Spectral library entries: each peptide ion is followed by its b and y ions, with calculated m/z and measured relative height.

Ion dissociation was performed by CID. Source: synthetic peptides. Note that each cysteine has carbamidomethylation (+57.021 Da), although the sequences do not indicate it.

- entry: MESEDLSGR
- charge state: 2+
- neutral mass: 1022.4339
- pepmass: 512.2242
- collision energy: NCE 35
Product m/z | height | Ion
:--- | :--- | :---
175.119 | 10 | y1
216.632 | 10 | y4++
232.140 | 40 | y2
261.090 | 370 | b2
319.172 | 130 | y3
348.122 | 50 | b3
382.183 | 20 | y7++
432.257 | 110 | y4
446.704 | 20 | y8++
477.165 | 70 | b4
547.283 | 140 | y5
592.192 | 60 | b5
676.326 | 100 | y6
705.276 | 40 | b6
763.358 | 1000 | y7
792.308 | 20 | b7
892.401 | 120 | y8
$$$$

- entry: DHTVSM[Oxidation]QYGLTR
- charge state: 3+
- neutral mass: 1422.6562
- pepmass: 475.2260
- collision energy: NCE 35
Product m/z | height | Ion
:--- | :--- | :---
175.119 | 50 | y1
227.108 | 10 | b4++
253.093 | 20 | b2
276.167 | 70 | y2
305.171 | 90 | y5++
344.142 | 80 | b6++
354.141 | 30 | b3
369.201 | 130 | y6++
389.251 | 100 | y3
408.171 | 270 | b7++
442.718 | 140 | y7++
446.272 | 1000 | y4
453.209 | 130 | b4
486.234 | 60 | y8++
489.703 | 590 | b8++
518.214 | 110 | b9++
535.769 | 20 | y9++
540.241 | 100 | b5
574.756 | 60 | b10++
586.292 | 30 | y10++
609.336 | 290 | y5
625.280 | 60 | b11++
654.822 | 30 | y11++
687.277 | 90 | b6
737.394 | 130 | y6
815.335 | 170 | b7
$$$$

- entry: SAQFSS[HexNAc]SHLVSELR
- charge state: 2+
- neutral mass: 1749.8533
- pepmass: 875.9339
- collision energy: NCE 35
Product m/z | height | Ion
:--- | :--- | :---
287.135 | 120 | b3
288.203 | 490 | y2
417.246 | 150 | y3
427.248 | 10 | y7++
434.203 | 150 | b4
504.278 | 1000 | y4
518.223 | 40 | b8++
521.235 | 210 | b5
603.346 | 610 | y5
615.820 | 120 | y9++
624.299 | 40 | b10++
659.336 | 110 | y10++
667.815 | 70 | b11++
716.430 | 500 | y6
732.336 | 100 | b12++
732.870 | 10 | y11++
796.899 | 30 | y12++
811.347 | 50 | b6
832.418 | 920 | y13++
853.489 | 590 | y7
940.521 | 400 | y8
1035.438 | 140 | b8
1148.522 | 210 | b9
1230.632 | 20 | y9
1247.590 | 420 | b10
1334.622 | 90 | b11
1463.665 | 230 | b12
1464.733 | 170 | y11
1576.749 | 130 | b13
$$$$

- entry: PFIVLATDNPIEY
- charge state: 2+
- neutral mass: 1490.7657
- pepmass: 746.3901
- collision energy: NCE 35
Product m/z | height | Ion
:--- | :--- | :---
245.128 | 20 | b2
311.124 | 60 | y2
358.213 | 40 | b3
457.281 | 80 | b4
521.261 | 90 | y4
570.365 | 140 | b5
635.304 | 30 | y5
641.402 | 1000 | b6
851.378 | 480 | y7
857.477 | 40 | b8
922.415 | 100 | y8
971.520 | 170 | b9
1035.499 | 70 | y9
1068.572 | 20 | b10
1134.568 | 20 | y10
1181.656 | 310 | b11
1310.699 | 80 | b12
$$$$

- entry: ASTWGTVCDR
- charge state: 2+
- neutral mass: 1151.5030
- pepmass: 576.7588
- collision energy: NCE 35
Product m/z | height | Ion
:--- | :--- | :---
260.124 | 43 | b3
290.146 | 43 | y2
446.203 | 106 | b4
447.200 | 213 | y7++
450.177 | 319 | y3
497.724 | 596 | y8++
503.225 | 64 | b5
541.240 | 43 | y9++
549.245 | 362 | y4
604.273 | 43 | b6
650.293 | 255 | y5
703.341 | 64 | b7
707.314 | 1000 | y6
893.393 | 277 | y7
978.399 | 43 | b9
994.441 | 43 | y8
$$$$

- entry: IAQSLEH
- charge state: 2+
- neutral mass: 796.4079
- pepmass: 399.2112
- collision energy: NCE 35
Product m/z | height | Ion
:--- | :--- | :---
156.077 | 70 | y1
185.128 | 470 | b2
285.119 | 60 | y2
307.151 | 370 | y5++
313.187 | 180 | b3
342.669 | 20 | y6++
485.235 | 500 | y4
513.303 | 20 | b5
613.294 | 1000 | y5
642.346 | 20 | b6
684.331 | 260 | y6
$$$$

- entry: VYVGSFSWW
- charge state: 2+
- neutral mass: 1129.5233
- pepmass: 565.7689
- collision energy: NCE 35
Product m/z | height | Ion
:--- | :--- | :---
205.097 | 400 | y1
263.139 | 200 | b2
362.207 | 270 | b3
391.176 | 230 | y2
419.229 | 120 | b4
478.208 | 980 | y3
506.261 | 810 | b5
625.277 | 980 | y4
653.329 | 1000 | b6
712.309 | 100 | y5
740.361 | 140 | b7
769.330 | 300 | y6
868.399 | 140 | y7
926.441 | 720 | b8
$$$$

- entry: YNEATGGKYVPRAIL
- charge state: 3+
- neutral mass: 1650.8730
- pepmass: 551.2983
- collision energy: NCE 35
Product m/z | height | Ion
:--- | :--- | :---
278.114 | 110 | b2
285.192 | 50 | y5++
407.156 | 50 | b3
416.258 | 10 | y7++
478.193 | 50 | b4
492.725 | 40 | b9++
508.816 | 10 | y9++
537.327 | 70 | y10++
542.259 | 40 | b10++
569.377 | 670 | y5
579.241 | 20 | b5
587.851 | 270 | y11++
623.369 | 390 | y12++
668.445 | 40 | y6
687.891 | 1000 | y13++
744.912 | 410 | y14++
760.896 | 150 | b14++
821.379 | 20 | b8
831.509 | 30 | y7
984.442 | 30 | b9
1083.510 | 10 | b10
$$$$

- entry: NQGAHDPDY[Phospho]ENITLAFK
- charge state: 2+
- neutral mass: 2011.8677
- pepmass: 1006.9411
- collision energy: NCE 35
Product m/z | height | Ion
:--- | :--- | :---
294.181 | 40 | y2
300.130 | 20 | b3
365.218 | 150 | y3
371.167 | 30 | b4
468.263 | 40 | y8++
478.302 | 100 | y4
508.226 | 110 | b5
539.685 | 20 | b9++
579.350 | 240 | y5
589.778 | 40 | y9++
604.206 | 20 | b10++
623.253 | 540 | b6
647.292 | 40 | y10++
661.228 | 130 | b11++
692.434 | 90 | y6
717.770 | 40 | b12++
720.306 | 40 | b7
753.332 | 50 | y12++
768.294 | 70 | b13++
806.477 | 90 | y7
821.861 | 250 | y13++
824.836 | 110 | b14++
835.333 | 220 | b8
857.380 | 140 | y14++
860.354 | 290 | b15++
885.890 | 650 | y15++
933.888 | 200 | b16++
935.520 | 70 | y8
949.920 | 360 | y16++
1078.363 | 80 | b9
1178.549 | 240 | y9
1207.405 | 40 | b10
1293.576 | 80 | y10
1321.448 | 90 | b11
1390.629 | 1000 | y11
1434.532 | 190 | b12
1505.656 | 330 | y12
1535.580 | 30 | b13
1642.715 | 70 | y13
1648.664 | 110 | b14
1719.701 | 100 | b15
1770.773 | 20 | y15
1866.769 | 40 | b16
$$$$

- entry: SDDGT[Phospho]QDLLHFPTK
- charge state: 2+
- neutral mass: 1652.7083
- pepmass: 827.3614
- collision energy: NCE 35
Product m/z | height | Ion
:--- | :--- | :---
248.160 | 60 | y2
318.093 | 70 | b3
345.213 | 750 | y3
375.115 | 60 | b4
428.258 | 60 | y7++
485.771 | 120 | y8++
492.282 | 770 | y4
549.801 | 320 | y9++
556.129 | 100 | b5
581.724 | 210 | b10++
629.341 | 1000 | y5
640.308 | 130 | y10++
655.258 | 320 | b11++
668.818 | 510 | y11++
684.187 | 210 | b6
703.785 | 90 | b12++
726.332 | 910 | y12++
742.425 | 720 | y6
754.309 | 170 | b13++
783.845 | 270 | y13++
799.214 | 770 | b7
855.509 | 530 | y7
912.298 | 90 | b8
970.536 | 460 | y8
1025.382 | 130 | b9
1098.594 | 420 | y9
1162.441 | 400 | b10
1279.608 | 60 | y10
1309.510 | 530 | b11
1336.630 | 30 | y11
1406.562 | 10 | b12
1507.610 | 60 | b13
$$$$

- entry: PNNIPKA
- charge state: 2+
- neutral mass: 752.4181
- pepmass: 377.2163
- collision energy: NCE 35
Product m/z | height | Ion
:--- | :--- | :---
212.103 | 329 | b2
218.150 | 110 | y2
315.203 | 1000 | y3
326.146 | 301 | b3
328.690 | 27 | y6++
332.692 | 356 | b6++
428.287 | 137 | y4
439.230 | 740 | b4
536.283 | 425 | b5
542.330 | 356 | y5
656.373 | 247 | y6
664.378 | 82 | b6
$$$$

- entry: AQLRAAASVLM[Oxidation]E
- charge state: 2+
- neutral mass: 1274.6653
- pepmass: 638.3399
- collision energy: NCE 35
Product m/z | height | Ion
:--- | :--- | :---
295.096 | 381 | y2
408.180 | 476 | y3
469.288 | 95 | b4
482.250 | 48 | y9++
491.296 | 190 | b10++
507.248 | 286 | y4
540.325 | 95 | b5
564.813 | 1000 | b11++
594.280 | 428 | y5
602.821 | 48 | y11++
611.362 | 333 | b6
665.317 | 143 | y6
682.399 | 524 | b7
769.432 | 238 | b8
807.392 | 95 | y8
868.500 | 857 | b9
963.493 | 48 | y9
981.584 | 762 | b10
1076.577 | 48 | y10
$$$$

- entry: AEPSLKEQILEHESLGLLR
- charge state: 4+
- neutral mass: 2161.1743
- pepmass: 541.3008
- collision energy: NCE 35
Product m/z | height | Ion
:--- | :--- | :---
201.087 | 10 | b2
229.658 | 30 | y4++
286.200 | 50 | y5++
288.203 | 90 | y2
313.679 | 10 | b6++
329.716 | 110 | y6++
378.200 | 100 | b7++
389.556 | 20 | y10+++
401.287 | 100 | y3
427.250 | 90 | y11+++
442.230 | 130 | b8++
458.309 | 730 | y4
459.245 | 180 | b12+++
462.767 | 50 | y8++
469.937 | 160 | y12+++
498.772 | 360 | b9++
502.260 | 60 | b13+++
512.951 | 200 | y13+++
527.288 | 200 | y9++
531.270 | 130 | b14+++
555.314 | 220 | b10++
568.965 | 100 | b15+++
571.393 | 110 | y5
583.830 | 1000 | y10++
587.972 | 200 | b16+++
619.835 | 40 | b11++
626.351 | 240 | b6
640.372 | 300 | y11++
658.425 | 20 | y6
663.361 | 30 | b18+++
688.364 | 30 | b12++
704.401 | 220 | y12++
752.886 | 90 | b13++
755.393 | 90 | b7
768.923 | 110 | y13++
787.467 | 590 | y7
796.402 | 190 | b14++
852.944 | 50 | b15++
881.455 | 100 | b16++
883.452 | 110 | b8
937.997 | 10 | b17++
996.536 | 20 | b9
$$$$